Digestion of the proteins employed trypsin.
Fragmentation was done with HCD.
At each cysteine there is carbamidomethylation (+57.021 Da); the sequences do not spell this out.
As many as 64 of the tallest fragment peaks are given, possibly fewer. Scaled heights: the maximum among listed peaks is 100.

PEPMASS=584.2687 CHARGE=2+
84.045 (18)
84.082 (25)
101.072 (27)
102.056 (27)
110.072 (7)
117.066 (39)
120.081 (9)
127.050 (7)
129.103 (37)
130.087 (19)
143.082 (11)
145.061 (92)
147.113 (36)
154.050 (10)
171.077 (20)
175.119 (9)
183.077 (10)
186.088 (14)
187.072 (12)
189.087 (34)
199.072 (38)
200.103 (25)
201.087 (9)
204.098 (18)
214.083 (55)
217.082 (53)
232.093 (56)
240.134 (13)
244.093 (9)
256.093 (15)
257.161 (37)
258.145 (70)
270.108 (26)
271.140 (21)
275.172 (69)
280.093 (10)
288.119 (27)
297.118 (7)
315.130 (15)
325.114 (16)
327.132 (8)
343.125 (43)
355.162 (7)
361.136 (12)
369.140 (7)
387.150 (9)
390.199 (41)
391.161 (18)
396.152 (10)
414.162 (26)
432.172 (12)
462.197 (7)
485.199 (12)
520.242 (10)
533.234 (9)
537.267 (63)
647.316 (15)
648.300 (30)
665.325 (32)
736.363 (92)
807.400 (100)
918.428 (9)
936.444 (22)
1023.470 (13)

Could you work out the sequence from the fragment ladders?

Neutral precursor mass: 1166.523 Da, from m/z 584.2687 at charge 2+.

y ions read from the C-terminal end; the starting point is water plus a proton (19.018):
y1 147.113: +128.095 = K
y2 275.172: +128.059 = Q
y3 390.199: +115.027 = D
y4 537.267: +147.068 = F
y5 665.325: +128.058 = Q
y6 736.363: +71.038 = A
y7 807.400: +71.037 = A
y8 936.444: +129.044 = E
y9 1023.470: +87.026 = S
Final y -> MH+: 144.06 = possibly G + S

For the b series, read from the N-terminus and start from a proton (1.007):
b2 145.061: +144.054 = possibly G + S
b3 232.093: +87.032 = S
b4 361.136: +129.043 = E
b5 432.172: +71.036 = A

Result: <gap 144.054>SEAAQFDQK, incomplete where a mass is shown.

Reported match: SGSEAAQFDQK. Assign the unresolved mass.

SG accounts for the 144.054 gap (calc. 144.053).
Peptide mass: 1166.520 Da (calculated).

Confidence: firm
Peak labels:
147.113: y1 +K
275.172: y2 +Q
390.199: y3 +D
537.267: y4 +F
665.325: y5 +Q
736.363: y6 +A
807.400: y7 +A
936.444: y8 +E
1023.470: y9 +S
145.061: b2 +SG
232.093: b3 +S
361.136: b4 +E
432.172: b5 +A
129.103: y1-H2O
130.087: y1-NH3
257.161: y2-H2O
258.145: y2-NH3
520.242: y4-NH3
647.316: y5-H2O
648.300: y5-NH3
918.428: y8-H2O
127.050: b2-H2O
214.083: b3-H2O
343.125: b4-H2O
414.162: b5-H2O
485.199: b6-H2O
117.066: a2
204.098: a3
143.082: int. AA
183.077: int. EA-H2O
189.087: int. SE-CO
199.072: int. SE-H2O
200.103: int. AQ
201.087: int. EA
217.082: int. SE
244.093: int. DQ
270.108: int. SEA-H2O
271.140: int. AAQ
288.119: int. SEA
391.161: int. QFD
462.197: int. AQFD
84.045: immonium E-H2O
84.082: immonium K-NH3
101.072: immonium Q
102.056: immonium E
120.081: immonium F